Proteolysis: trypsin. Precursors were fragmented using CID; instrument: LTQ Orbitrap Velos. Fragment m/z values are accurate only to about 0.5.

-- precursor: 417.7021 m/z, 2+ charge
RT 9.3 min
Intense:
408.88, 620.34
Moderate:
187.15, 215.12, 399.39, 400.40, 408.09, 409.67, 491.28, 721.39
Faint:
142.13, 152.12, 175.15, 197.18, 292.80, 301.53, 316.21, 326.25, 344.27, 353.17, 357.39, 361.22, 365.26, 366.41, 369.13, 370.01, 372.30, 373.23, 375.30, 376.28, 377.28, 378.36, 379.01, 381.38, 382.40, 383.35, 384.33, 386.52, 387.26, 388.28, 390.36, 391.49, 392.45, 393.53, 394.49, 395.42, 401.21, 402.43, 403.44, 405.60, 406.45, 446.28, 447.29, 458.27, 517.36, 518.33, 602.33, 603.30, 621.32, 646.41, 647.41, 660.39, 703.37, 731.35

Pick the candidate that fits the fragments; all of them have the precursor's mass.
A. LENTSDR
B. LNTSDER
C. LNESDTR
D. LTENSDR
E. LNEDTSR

The answer is LTENSDR, option D. Matching b and y ions: 7 for A, 4 for B, 6 for C, 10 for D and 5 for E.

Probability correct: 0.99
Peak annotations: 408.88 (precursor-H2O++), 620.34 (y5), 215.12 (b2), 721.39 (y6), 491.28 (y4), 187.15 (a2), 326.25 (b3-H2O), 361.22 (y6++), 377.28 (y3), 175.15 (y1), 602.33 (y5-H2O), 621.32 (y5 M+1), 344.27 (b3), 458.27 (b4), 197.18 (b2-H2O), 517.36 (a5), 378.36 (y3 M+1)